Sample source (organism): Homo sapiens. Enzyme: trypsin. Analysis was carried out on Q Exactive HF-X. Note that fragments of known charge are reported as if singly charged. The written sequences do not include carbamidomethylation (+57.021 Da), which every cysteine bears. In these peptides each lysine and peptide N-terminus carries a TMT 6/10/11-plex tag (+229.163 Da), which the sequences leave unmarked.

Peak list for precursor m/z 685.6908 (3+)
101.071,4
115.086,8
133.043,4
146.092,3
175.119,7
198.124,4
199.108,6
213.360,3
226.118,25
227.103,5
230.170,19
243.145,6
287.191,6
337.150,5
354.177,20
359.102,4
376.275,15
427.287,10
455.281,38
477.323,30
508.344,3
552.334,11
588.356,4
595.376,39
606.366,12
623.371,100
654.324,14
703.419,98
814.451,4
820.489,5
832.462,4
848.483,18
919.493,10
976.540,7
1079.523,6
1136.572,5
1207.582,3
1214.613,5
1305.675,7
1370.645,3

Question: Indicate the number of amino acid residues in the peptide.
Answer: Peptide length = 15 residues.

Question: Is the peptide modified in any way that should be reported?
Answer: Nope.

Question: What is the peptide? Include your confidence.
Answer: GPAPAPQQCSEPETK, probability 0.99

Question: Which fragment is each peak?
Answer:
ion	m/z
Q immonium	101.071
C(cam) immonium	133.043
internal PQ-CO	198.124
internal EP-CO	199.108
internal PQ	226.118
internal EP	227.103
tag ion	230.170
b1	287.191
internal PQQ	354.177
y1	376.275
a3	427.287
b3	455.281
y2	477.323
b4	552.334
y3-H2O	588.356
a5	595.376
y3	606.366
b5	623.371
y4	703.419
y5-H2O	814.451
a7	820.489
y5	832.462
b7	848.483
y6	919.493
b8	976.540
y7	1079.523
b9	1136.572
y8	1207.582

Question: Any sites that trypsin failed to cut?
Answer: Missed cleavages: none.

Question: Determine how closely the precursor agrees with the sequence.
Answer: The expected m/z is 685.6909, making the error -0.1 ppm.

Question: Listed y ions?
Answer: y1, y2, y3, y4, y5, y6, y7 and y8.

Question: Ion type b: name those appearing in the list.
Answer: b1, b3, b4, b5, b7, b8 and b9.